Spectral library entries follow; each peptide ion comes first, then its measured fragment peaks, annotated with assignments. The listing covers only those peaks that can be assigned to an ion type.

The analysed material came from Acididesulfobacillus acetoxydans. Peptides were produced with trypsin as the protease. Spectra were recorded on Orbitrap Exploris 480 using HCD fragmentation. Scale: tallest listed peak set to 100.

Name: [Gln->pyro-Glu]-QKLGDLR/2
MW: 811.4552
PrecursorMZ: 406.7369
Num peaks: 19
101.071 6 imm. Q
112.088 3 imm. R-NH3
158.094 4 y(1)-NH3
175.120 35 y(1)
222.125 11 b(2)-H2O
223.108 2 b(2)-NH3
240.135 33 b(2)
271.178 10 y(2)-NH3
288.205 100 y(2)
325.224 5 a(3)
335.210 10 b(3)-H2O
353.220 15 b(3)
398.226 3 parent-NH3^2+
403.235 5 y(3)
410.244 2 b(4)
460.254 46 y(4)
507.258 2 b(5)-H2O
525.269 10 b(5)
573.339 54 y(5)
Conf.: 0.99

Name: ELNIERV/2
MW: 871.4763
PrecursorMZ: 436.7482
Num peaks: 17
102.056 9 a(1)
112.088 3 imm. R-NH3
118.088 3 y(1)
200.140 11 int LN-CO
215.140 61 a(2)
225.125 20 b(2)-H2O
228.135 6 int LN
243.134 7 b(2)
274.189 22 y(2)
339.168 27 b(3)-H2O
357.176 3 b(3)
385.220 9 y(3)-H2O
403.232 64 y(3)
516.317 42 y(4)
613.334 22 y(5)-NH3
630.360 100 y(5)
743.443 5 y(6)
Conf.: 0.99

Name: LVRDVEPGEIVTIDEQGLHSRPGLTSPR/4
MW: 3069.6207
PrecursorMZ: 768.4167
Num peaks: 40
102.055 3 imm. E
155.083 3 int PG
175.120 5 y(1)
185.166 5 a(2)
201.125 3 int VT
284.127 10 int EPG
397.213 3 int PGEI
433.742 4 b(8)^2+
485.779 5 y(9)^2+
498.265 29 b(9)^2+
554.311 6 y(10)^2+
554.808 19 b(10)^2+
588.316 5 y(16)^3+
604.343 4 b(11)^2+
610.847 3 y(11)^2+
621.998 11 y(17)^3+
639.362 14 y(12)^2+
645.859 6 b(12)-H2O^2+
654.866 9 b(12)^2+
655.022 7 y(18)^3+
703.391 11 y(13)^2+
712.403 27 b(6)
727.412 4 y(7)
759.402 5 y(14)-NH3^2+
759.901 9 y(14)-NH3^2+ isotope
764.159 5 parent-NH3^4+
764.415 5 parent-NH3^4+ isotope
816.911 5 y(15)-NH3^2+
825.427 57 y(15)^2+
866.479 7 b(8)
881.970 40 y(16)^2+
923.978 6 y(17)-NH3^2+
932.493 100 y(17)^2+
982.028 50 y(18)^2+
995.522 63 b(9)
1038.567 9 y(19)^2+
1080.609 4 a(10)
1108.609 25 b(10)
1207.680 8 b(11)
1290.719 4 b(12)-H2O
Conf.: 0.99